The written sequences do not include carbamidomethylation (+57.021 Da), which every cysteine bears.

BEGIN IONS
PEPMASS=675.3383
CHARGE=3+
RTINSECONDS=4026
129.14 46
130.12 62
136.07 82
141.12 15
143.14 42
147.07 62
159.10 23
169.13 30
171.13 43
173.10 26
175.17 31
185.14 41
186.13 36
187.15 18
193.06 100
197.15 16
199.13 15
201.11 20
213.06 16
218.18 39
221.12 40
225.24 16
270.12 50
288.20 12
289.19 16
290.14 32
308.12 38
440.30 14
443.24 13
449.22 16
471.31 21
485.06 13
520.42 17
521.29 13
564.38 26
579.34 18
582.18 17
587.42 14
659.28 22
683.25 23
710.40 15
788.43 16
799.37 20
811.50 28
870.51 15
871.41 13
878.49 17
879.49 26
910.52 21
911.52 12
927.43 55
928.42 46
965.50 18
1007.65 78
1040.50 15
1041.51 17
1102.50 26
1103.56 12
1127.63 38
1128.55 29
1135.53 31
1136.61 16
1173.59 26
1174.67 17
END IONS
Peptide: GLVVSSDDDEPVTMYLRK (99%)
Modified residues: none
Error: -0.1 ppm
Explained intensity: 33%
Cleavages seen: 8 of 17
Source protein: DNA-directed RNA polymerase subunit alpha (rpoA, A0QSL8)
Location: 82-99
Protein's organism: Mycolicibacterium smegmatis
Observed mass: 2022.993 Da
Peak assignments:
Imm-Y 136.07
y8+ 1007.65
y1+ 147.07
y16++ 927.43
b3+ 270.12
y1-H2O+ 129.14
b2+ 171.13
a2+ 143.14
y4++ 290.14
y6+ 811.50
y7+ 910.52
y4+ 579.34
y5+ 710.40
y7+ 13C 911.52

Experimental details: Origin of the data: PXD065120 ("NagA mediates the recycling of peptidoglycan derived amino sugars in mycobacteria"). Species: Mycolicibacterium smegmatis. Sample conditions: material: whole cells; medium: Middlebrook 7H9; time: mid-exponential phase (OD600 0.8); genotype: wild type. Enzymatic digestion was performed using trypsin. For these measurements the instrument was Orbitrap Fusion. MS2 resolution: low (0.5 m/z tolerance).